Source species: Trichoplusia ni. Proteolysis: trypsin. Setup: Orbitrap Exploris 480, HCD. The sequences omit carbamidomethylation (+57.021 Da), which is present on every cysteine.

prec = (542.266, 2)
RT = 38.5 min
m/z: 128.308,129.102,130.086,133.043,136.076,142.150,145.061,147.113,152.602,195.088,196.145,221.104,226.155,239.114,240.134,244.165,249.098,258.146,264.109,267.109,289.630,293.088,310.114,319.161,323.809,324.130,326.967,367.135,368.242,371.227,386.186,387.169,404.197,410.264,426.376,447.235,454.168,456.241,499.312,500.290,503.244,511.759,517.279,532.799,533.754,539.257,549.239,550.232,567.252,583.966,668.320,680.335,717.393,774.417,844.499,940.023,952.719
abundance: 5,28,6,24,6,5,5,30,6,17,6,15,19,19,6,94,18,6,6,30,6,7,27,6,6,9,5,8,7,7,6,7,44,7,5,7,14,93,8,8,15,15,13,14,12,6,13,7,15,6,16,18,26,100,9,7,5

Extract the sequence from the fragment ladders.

Precursor at m/z 542.266 and 2+, hence neutral mass 1082.517 Da.

y ions read from the C-terminal end; the starting point is water plus a proton (19.018):
y1 147.113: +128.095 = K
y2 244.165: +97.052 = P
y3 404.197: +160.032 = C(+57.02)
y4 517.279: +113.082 = L/I
y6 717.393: +200.114 = possibly L/I + S, or T + V (order not shown)
y7 774.417: +57.024 = G
Last y ion to MH+: 309.11 = an unresolved gap

b series, read from the N-terminus, beginning at a proton (1.007):
b 310.114: +309.107 = an unresolved gap
b 367.135: +57.021 = G
b 454.168: +87.033 = S
b 567.252: +113.084 = L/I
b 680.335: +113.083 = L/I
Delta mass, final b ion to full peptide (MH+ minus water): 385.18 = an unresolved gap

From these steps alone: [gap 309.107]GSLLCPK. Read L as L or I.

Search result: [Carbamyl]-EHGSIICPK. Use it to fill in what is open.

309.107 Da is [Carbamyl]-EH, whose residues add up to 309.107.
Peptide mass: 1082.518 Da (calculated).

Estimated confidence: 90%
What each peak is:
y1-H2O 129.102
y1-NH3 130.086
imm. C(cam) 133.043
a1 145.061
y1 147.113
internal HG 195.088
y2-H2O 226.155
internal GSI-H2O 240.134
y2 244.165
internal GSI 258.146
b2 310.114
b3 367.135
internal GSII 371.227
y3-H2O 386.186
y3-NH3 387.169
y3 404.197
y8-H2O^2 447.235
b4 454.168
y8^2 456.241
y4 517.279
p-NH3^2 533.754
a5 539.257
b5-H2O 549.239
b5 567.252
b6 680.335
y6 717.393
y7 774.417